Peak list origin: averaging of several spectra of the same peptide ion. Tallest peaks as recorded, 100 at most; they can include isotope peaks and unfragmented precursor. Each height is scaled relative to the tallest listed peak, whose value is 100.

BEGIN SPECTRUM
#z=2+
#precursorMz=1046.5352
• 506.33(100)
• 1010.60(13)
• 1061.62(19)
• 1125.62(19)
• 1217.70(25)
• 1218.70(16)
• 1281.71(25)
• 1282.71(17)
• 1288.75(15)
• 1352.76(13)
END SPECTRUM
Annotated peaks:
* 506.33 = y4
* 1010.60 = y8
* 1125.62 = y9
* 1217.70 = a12
* 1281.71 = y11
* 1282.71 = y11 isotope
* 1352.76 = y12
Interpretation: ALLALEEAGVDYELVPM(+15.99)SR (0.90)
Mods: oxidation on M17 | Matched intensity: 81% | Protein: Glutathione S-transferase 4 (GST4, P46420) | Location: 20-38 | Protein's organism: Zea mays | Order not shown by the fragments: A1-E7, G9-V10, Y12-V15, P16-R19

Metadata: Sample source (organism): Zea mays. Ions fragmented via HCD. The fragment scans are low resolution (about ±0.5 m/z).